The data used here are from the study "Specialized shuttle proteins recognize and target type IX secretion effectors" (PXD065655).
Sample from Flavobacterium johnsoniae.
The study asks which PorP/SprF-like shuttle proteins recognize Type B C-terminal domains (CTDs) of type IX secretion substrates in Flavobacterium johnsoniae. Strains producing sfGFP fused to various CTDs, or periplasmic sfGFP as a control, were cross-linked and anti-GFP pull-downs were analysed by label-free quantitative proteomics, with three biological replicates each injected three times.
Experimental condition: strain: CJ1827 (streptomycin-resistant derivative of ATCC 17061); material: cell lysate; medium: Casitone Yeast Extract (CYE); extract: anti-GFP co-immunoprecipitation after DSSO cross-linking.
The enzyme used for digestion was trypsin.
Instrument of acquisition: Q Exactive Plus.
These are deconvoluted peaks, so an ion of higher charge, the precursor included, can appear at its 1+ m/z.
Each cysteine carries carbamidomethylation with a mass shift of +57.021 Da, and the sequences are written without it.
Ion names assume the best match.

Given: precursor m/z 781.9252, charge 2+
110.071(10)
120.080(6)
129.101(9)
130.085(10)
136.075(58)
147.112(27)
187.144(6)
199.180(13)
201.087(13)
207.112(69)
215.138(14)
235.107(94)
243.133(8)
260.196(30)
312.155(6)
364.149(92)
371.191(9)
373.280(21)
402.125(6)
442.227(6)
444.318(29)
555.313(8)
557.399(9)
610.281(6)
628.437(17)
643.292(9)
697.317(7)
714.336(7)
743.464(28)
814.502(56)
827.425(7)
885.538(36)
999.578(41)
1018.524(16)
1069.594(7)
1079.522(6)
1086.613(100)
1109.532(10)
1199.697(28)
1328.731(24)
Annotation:
| m/z | ion |
|---|---|
| 147.112 | y1+ |
| 260.196 | y2+ |
| 373.280 | y3+ |
| 444.318 | y4+ |
| 557.399 | y5+ |
| 628.437 | y6+ |
| 743.464 | y7+ |
| 814.502 | y8+ |
| 885.538 | y9+ |
| 999.578 | y10+ |
| 1086.613 | y11+ |
| 1199.697 | y12+ |
| 1328.731 | y13+ |
| 235.107 | b2+ |
| 364.149 | b3+ |
| 129.101 | y1-H2O+ |
| 130.085 | y1-NH3+ |
| 1069.594 | y11-NH3+ |
| 207.112 | a2+ |
| 201.087 | internal AE |
| 215.138 | internal EL-CO |
| 243.133 | internal EL |
| 371.191 | internal ADAI |
| 136.075 | imm(Y) |
Sequences that fit:
- YAELSNAADAIALLK (0.50)
- YAELSNAADAIAILK (0.50)
I/L variants: identical fragment masses.
Precursor neutral mass: 1561.836 Da